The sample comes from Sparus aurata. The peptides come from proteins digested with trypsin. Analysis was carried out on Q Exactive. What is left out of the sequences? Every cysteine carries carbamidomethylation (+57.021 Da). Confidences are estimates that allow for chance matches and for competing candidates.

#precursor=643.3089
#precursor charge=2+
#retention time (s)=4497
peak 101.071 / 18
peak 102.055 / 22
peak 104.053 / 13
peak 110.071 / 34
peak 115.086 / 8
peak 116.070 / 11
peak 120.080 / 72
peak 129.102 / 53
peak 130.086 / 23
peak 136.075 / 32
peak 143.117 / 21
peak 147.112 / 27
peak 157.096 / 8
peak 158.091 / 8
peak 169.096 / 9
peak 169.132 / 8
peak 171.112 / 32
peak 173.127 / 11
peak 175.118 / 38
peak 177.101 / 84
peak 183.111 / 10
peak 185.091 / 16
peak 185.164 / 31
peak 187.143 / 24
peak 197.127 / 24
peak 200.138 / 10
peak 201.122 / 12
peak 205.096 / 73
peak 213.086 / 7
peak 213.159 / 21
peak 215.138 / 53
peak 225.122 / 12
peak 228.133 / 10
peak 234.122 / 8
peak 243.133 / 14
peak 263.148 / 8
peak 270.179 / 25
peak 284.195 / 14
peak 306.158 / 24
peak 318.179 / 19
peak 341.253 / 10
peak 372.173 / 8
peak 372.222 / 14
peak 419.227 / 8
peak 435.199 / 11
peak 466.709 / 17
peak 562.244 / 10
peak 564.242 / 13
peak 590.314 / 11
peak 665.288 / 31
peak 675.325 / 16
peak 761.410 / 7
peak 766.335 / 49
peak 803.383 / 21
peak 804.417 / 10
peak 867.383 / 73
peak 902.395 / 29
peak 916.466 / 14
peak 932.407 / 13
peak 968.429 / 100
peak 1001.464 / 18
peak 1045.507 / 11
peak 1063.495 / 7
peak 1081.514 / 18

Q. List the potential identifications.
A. GFLTTTTEEMR - 99%

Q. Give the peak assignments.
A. y(1) 175.12; y(2) 306.16; y(3) 435.20; y(4) 564.24; y(5) 665.29; y(6) 766.34; y(7) 867.38; y(8) 968.43; y(9) 1081.51; b(2) 205.10; b(3) 318.18; b(4) 419.23; y(1)-NH3 158.09; y(9)-H2O 1063.50; a(2) 177.10; internal-LT-CO 187.14; internal-LT-H2O 197.13; internal-LT 215.14; immonium E 102.06; immonium M 104.05; immonium F 120.08

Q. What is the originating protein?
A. Importin 4 (IPO4, A0A671VLU9), residues 543 to 553.

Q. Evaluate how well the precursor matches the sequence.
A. We calculate m/z 643.3083, so the error is +1.0 ppm.

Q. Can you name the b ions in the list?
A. b2, b3 and b4.

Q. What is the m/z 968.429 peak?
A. Identity of m/z 968.429: y(8) - the last 8 residues (TTTTEEMR), charge 1+.